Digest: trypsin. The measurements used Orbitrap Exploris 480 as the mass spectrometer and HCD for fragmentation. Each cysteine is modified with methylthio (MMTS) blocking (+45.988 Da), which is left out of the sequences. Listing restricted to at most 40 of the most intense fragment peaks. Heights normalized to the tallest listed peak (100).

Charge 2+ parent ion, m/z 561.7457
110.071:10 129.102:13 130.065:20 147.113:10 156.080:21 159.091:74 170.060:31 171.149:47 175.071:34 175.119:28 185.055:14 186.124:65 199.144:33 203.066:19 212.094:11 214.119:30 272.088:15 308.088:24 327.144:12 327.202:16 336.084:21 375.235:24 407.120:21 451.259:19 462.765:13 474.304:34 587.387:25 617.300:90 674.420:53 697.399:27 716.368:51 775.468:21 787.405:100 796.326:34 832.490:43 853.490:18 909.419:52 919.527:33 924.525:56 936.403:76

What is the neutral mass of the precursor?
1121.477 Da, which is the difference m/z − 1.00728 multiplied by 2.

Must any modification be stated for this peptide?
Negative.

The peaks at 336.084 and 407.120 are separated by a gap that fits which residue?
The interval measures 71.036 and matches alanine (A), residue mass 71.037.

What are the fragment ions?
- 787.405: y7
- 617.300: y5
- 936.403: y8
- 159.091: W immonium
- 716.368: y6
- 175.119: y1
- 308.088: a2
- 336.084: b2
- 407.120: b3

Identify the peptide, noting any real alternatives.
WCAVGQQER
Confidence: 99%
Likely interfering peptide: VVAGVASALAHK/2 at m/z 561.84, with y1 147.113, b2 199.144, b4 327.202, y7 697.399, y9 853.490, y10 924.525